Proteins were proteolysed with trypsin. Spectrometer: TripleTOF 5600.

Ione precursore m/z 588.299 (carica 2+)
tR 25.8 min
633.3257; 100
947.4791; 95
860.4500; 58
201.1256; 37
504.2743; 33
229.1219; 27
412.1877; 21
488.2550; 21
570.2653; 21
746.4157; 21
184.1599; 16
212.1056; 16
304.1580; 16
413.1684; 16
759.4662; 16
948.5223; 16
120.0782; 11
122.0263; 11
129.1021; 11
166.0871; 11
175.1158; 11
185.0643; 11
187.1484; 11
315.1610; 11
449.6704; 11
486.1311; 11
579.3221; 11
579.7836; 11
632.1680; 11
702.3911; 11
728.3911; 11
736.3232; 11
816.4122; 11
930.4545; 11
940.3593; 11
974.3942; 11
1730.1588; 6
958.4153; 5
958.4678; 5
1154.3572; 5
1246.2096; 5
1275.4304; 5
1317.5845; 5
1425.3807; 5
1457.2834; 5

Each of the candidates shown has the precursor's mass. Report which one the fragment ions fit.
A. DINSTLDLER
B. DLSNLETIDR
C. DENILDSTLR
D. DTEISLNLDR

Option B. Match counts for b and y ions: 5 for A, 7 for B, 1 for C and 1 for D.

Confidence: 99%
Annotated peaks: y1 at 175.1158; a2 at 201.1256; b2 at 229.1219; b4-H2O at 412.1877; b4-NH3 at 413.1684; y4 at 504.2743; prec-NH3(2+) at 579.7836; y5 at 633.3257; y6-H2O at 728.3911; y6 at 746.4157; y7 at 860.4500; y8-NH3 at 930.4545; y8 at 947.4791